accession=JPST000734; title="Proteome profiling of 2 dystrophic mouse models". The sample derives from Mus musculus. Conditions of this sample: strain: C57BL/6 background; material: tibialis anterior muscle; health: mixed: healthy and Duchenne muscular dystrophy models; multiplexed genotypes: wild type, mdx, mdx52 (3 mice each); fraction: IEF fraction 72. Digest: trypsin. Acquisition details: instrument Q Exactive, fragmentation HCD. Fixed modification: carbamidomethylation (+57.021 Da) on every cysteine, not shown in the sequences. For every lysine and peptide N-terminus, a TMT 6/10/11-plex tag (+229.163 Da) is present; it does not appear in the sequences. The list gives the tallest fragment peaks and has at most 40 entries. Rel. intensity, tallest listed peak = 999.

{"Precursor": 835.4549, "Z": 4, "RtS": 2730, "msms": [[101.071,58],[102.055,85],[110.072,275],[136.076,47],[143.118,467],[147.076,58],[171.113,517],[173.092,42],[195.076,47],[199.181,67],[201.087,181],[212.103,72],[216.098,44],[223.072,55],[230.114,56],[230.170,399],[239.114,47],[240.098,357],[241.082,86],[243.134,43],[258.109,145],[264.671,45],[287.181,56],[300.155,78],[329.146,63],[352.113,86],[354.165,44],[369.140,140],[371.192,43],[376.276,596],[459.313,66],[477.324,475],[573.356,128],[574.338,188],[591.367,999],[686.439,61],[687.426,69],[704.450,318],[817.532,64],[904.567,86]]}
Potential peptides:
1. EQELLDASERVQLLHTQNTSLINTK (confidence 0.90)
Chemical formula: C138[13C]8H246N38[15N]2O48
Intensity explained: 71%
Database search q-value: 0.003
Cleavage: one end was not made by the enzyme
Stretches of unproven order: E1-T19
Fragment ions: y(3) (591.367); y(1) (376.276); y(2) (477.324); whole tag (230.170); internal QE-H2O (240.098); y(4) (704.450); imm. H (110.072); y(3)-NH3 (574.338); internal QE (258.109); y(3)-H2O (573.356); y(6) (904.567); imm. E (102.055); internal LDA (300.155); internal TQ-H2O (212.103); y(4)-NH3 (687.426); y(2)-H2O (459.313); y(5) (817.532); y(4)-H2O (686.439); imm. Q (101.071); internal TQ (230.114); y(3)-H2O^2 (287.181); internal HT (239.114); internal NT (216.098); internal QEL (371.192); internal EL (243.134)